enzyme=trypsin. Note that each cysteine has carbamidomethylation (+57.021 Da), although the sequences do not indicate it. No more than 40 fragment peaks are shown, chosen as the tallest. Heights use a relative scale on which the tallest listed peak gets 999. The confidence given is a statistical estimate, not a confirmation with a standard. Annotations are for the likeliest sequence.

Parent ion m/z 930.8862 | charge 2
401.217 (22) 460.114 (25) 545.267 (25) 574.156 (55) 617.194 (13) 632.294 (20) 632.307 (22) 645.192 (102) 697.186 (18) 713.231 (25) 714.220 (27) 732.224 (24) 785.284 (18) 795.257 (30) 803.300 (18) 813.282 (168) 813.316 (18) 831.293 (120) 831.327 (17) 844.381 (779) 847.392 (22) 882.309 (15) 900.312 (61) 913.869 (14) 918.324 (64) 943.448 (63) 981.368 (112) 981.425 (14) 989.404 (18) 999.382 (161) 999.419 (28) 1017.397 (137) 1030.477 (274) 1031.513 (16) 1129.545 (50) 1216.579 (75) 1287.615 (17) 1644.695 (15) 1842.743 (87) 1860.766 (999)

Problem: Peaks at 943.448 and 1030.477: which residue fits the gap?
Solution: The interval measures 87.029 and matches serine (S), residue mass 87.032.

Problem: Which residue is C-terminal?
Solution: Arginine, i.e. R.

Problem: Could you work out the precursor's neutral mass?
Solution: 1859.758 Da; that is (m/z − 1.00728) times 2.

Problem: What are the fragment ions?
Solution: 401.217 is y3 | 545.267 is y5 | 632.294 is y6 | 844.381 is y8 | 943.448 is y9 | 1030.477 is y10 | 1129.545 is y11 | 1216.579 is y12 | 1287.615 is y13 | 1644.695 is y15 | 460.114 is b3 | 574.156 is b4 | 645.192 is b5 | 732.224 is b6 | 831.293 is b7 | 918.324 is b8 | 1017.397 is b9 | 714.220 is b6-18 | 813.282 is b7-18 | 900.312 is b8-18 | 999.382 is b9-18 | 617.194 is a5 | 803.300 is a7 | 989.404 is a9 | 1860.766 is prec

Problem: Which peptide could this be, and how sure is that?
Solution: TDY(ph)NASVSVPDSSGPER [99%]

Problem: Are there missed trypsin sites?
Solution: Missed cleavages: none.

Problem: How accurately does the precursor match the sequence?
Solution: The m/z calculates to 930.8860, so the error is +0.2 ppm.

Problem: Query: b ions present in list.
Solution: b3, b4, b5, b6, b7, b8 and b9.

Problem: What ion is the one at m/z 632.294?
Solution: At m/z 632.294: y6, corresponding to the last 6 residues (SSGPER), charge 1+.